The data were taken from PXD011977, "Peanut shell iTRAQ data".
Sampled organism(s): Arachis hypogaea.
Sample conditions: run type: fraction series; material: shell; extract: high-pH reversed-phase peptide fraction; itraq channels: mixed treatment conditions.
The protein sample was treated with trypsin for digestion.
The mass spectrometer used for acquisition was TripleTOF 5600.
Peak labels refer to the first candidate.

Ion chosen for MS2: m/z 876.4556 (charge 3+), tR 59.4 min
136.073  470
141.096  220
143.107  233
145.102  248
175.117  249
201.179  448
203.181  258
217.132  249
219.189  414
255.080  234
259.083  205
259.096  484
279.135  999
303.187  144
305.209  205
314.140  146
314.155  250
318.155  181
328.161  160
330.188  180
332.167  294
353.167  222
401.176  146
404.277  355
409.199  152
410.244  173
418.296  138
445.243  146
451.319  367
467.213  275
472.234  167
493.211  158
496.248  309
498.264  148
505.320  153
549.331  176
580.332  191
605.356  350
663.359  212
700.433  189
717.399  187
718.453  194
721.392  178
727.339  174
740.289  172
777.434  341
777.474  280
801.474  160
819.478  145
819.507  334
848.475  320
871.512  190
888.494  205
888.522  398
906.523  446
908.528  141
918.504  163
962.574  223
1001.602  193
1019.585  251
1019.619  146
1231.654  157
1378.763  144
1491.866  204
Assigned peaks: imm(Y) at 136.073, y2 at 279.135, b1 at 404.277, internal LPFS at 445.243, b3 at 605.356, b4-H2O at 700.433, b4 at 718.453, b5-H2O at 801.474, b5 at 819.478, b6-H2O at 888.522, b6 at 906.523, b7-H2O at 1001.602, b7 at 1019.619, b10 at 1378.763
Possible peptides:
1) [iTRAQ8plex]-VNSLTSIETELPFSYYSLPY (confidence 90%)
Theoretical neutral mass: 2626.3361 Da
Mass error: +3.4 ppm
Share of listed intensity explained: 28%